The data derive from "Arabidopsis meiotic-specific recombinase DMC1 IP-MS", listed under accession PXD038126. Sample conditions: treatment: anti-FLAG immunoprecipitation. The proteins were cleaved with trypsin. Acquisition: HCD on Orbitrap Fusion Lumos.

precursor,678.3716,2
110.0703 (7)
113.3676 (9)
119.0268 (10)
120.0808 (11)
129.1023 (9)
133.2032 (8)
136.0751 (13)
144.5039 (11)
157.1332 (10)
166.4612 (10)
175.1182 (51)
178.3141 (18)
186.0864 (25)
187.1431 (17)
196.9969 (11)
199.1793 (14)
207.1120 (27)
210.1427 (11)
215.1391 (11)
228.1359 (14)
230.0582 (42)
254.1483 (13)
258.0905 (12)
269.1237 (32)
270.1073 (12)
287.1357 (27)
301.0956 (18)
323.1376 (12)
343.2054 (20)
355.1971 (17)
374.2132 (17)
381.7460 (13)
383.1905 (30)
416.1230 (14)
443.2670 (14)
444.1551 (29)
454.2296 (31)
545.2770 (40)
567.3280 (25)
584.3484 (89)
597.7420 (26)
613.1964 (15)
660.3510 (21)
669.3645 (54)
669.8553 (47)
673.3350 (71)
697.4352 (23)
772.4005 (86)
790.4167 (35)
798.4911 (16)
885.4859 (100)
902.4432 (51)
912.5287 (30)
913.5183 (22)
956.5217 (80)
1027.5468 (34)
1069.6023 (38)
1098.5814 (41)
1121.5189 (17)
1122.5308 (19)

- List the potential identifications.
  1) QGTLALVQGQGQR (99%)

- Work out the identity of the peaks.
  175.1182 [y1] | 186.0864 [b2] | 187.1431 [int TL-CO] | 215.1391 [int TL] | 269.1237 [b3-H2O] | 270.1073 [b3-NH3] | 287.1357 [b3] | 383.1905 [b4-NH3] | 454.2296 [b5-NH3] | 545.2770 [y5] | 669.3645 [p-H2O++] | 669.8553 [p-NH3++] | 673.3350 [y6] | 772.4005 [y7] | 885.4859 [y8] | 956.5217 [y9] | 1069.6023 [y10]

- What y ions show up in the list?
  y1, y5, y6, y7, y8, y9 and y10.

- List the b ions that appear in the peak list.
  b2 and b3.

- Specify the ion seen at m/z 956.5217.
  m/z 956.5217 is due to y9, that is, the last 9 residues (ALVQGQGQR), charge 1+.